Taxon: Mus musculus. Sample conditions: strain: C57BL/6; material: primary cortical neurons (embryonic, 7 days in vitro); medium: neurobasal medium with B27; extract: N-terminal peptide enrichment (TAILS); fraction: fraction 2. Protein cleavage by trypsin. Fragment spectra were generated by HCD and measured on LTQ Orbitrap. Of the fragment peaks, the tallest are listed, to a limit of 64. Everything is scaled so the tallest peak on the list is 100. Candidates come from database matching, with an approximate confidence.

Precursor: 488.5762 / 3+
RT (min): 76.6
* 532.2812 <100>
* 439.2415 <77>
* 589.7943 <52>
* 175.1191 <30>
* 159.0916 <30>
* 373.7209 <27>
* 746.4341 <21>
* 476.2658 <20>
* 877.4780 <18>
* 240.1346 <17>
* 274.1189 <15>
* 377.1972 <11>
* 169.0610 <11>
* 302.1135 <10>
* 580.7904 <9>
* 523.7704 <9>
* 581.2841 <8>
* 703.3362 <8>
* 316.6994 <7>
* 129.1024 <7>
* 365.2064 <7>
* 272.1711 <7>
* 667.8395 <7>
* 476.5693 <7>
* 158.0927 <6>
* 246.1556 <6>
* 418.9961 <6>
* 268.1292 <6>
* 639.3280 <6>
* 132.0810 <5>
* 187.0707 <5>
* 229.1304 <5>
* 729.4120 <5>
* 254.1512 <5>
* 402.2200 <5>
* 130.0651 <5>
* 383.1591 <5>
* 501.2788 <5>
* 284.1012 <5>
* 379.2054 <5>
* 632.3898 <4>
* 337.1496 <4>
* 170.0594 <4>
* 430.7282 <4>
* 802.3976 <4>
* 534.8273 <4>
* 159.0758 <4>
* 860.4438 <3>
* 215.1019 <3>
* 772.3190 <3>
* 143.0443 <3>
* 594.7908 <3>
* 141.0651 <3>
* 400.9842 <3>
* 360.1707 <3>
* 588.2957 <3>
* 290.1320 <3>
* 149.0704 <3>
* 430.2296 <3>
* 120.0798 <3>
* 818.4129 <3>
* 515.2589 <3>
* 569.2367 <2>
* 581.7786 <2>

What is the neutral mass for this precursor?
1462.707 Da, calculated as (m/z − 1.00728) × 3.

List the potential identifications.
* EGVDWMNK[Dimethyl]VMAR - 90%

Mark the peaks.
* 158.0927 = y1-NH3+
* 159.0758 = a2+
* 159.0916 = imm(W)
* 169.0610 = b2-H2O+
* 175.1191 = y1+
* 187.0707 = b2+
* 215.1019 = internal VD
* 229.1304 = y2-NH3+
* 246.1556 = y2+
* 268.1292 = b3-H2O+
* 274.1189 = internal DW-CO
* 302.1135 = internal DW
* 316.6994 = y5++
* 360.1707 = y3-NH3+
* 365.2064 = y6-NH3++
* 373.7209 = y6++
* 377.1972 = y3+
* 383.1591 = b4-H2O+
* 402.2200 = internal MNK[Dimethyl]
* 430.7282 = y7-NH3++
* 439.2415 = y7++
* 476.2658 = y4+
* 523.7704 = y8-NH3++
* 532.2812 = y8++
* 569.2367 = b5-H2O+
* 580.7904 = y9-H2O++
* 581.2841 = y9-NH3++
* 588.2957 = internal WMNK[Dimethyl]
* 589.7943 = y9++
* 632.3898 = y5+
* 639.3280 = y10++
* 667.8395 = y11++
* 729.4120 = y6-NH3+
* 746.4341 = y6+
* 860.4438 = y7-NH3+
* 877.4780 = y7+

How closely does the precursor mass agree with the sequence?
Computed m/z 488.5760, giving +0.5 ppm error.

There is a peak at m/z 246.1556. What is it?
Ion: y2+. m/z: 246.1556. Corresponds to the last 2 residues (AR), charge 1+.

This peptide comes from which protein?
NADH dehydrogenase [ubiquinone] flavoprotein 1, mitochondrial (Ndufv1, Q91YT0), residues 387 to 398.

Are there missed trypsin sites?
The peptide contains none.